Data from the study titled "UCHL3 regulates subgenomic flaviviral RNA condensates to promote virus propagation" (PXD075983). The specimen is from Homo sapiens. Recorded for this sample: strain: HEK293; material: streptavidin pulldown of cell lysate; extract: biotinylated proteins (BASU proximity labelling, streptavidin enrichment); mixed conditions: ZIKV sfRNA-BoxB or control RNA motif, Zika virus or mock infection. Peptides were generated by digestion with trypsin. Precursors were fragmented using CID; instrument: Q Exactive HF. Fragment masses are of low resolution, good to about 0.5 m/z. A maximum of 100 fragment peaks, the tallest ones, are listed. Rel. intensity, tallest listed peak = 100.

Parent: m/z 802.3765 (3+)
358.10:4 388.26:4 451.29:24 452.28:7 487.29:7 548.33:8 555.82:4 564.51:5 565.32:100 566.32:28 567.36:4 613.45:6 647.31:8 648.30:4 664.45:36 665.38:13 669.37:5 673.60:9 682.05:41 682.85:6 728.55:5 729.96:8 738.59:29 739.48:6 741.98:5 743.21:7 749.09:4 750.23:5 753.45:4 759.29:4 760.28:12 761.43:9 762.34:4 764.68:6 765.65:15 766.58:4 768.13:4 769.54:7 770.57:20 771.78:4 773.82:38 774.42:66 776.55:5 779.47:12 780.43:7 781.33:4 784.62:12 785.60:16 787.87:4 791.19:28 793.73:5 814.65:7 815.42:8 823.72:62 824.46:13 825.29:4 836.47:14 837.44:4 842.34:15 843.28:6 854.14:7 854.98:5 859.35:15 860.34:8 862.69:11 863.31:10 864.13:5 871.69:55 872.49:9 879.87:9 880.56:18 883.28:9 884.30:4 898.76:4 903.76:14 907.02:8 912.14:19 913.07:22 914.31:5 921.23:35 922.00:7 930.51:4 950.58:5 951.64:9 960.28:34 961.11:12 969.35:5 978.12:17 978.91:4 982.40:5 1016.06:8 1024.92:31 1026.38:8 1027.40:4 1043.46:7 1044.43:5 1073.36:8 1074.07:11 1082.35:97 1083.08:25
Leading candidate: NQDEC(+57.02)IVALHDC(+57.02)NGDVNK(+304.21)
Posterior probability: 0.99
Lower-ranked matches: nothing close
Precursor error: +0.2 ppm
Share of listed intensity explained: 58%
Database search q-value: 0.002
Source protein: Ubiquitin-associated protein 2 (UBAP2, Q5T6F2)
Residues: 67-84
Order not fixed by the main ion series: N1-Q2, H10-C12
Identified fragments: b(3)+ = 358.10, y(1)+ = 451.29, y(1)+ isotope = 452.28, b(4)+ = 487.29, y(2)+ = 565.32, y(2)+ isotope = 566.32, b(5)+ or y(3)-NH3+ = 647.31, y(3)+ = 664.45, y(3)+ isotope = 665.38, y(9)++ = 682.05, y(10)++ = 738.59, b(6)+ = 760.28, y(11)++ = 773.82, y(4)+ = 779.47, y(4)+ isotope = 780.43, b(13)++ = 785.60, y(12)++ = 823.72, y(5)+ = 836.47, y(5)+ isotope = 837.44, b(7)-NH3+ = 842.34, b(7)-NH3+ isotope = 843.28, b(7)+ = 859.35, b(7)+ isotope = 860.34, b(15)++ = 871.69, y(13)++ = 879.87, b(16)++ = 921.23, b(8)+ = 930.51, y(6)+ = 950.58, y(14)++ = 960.28, b(17)++ = 978.12, y(15)++ = 1024.92, b(9)+ = 1043.46, b(9)+ isotope = 1044.43, y(16)++ = 1082.35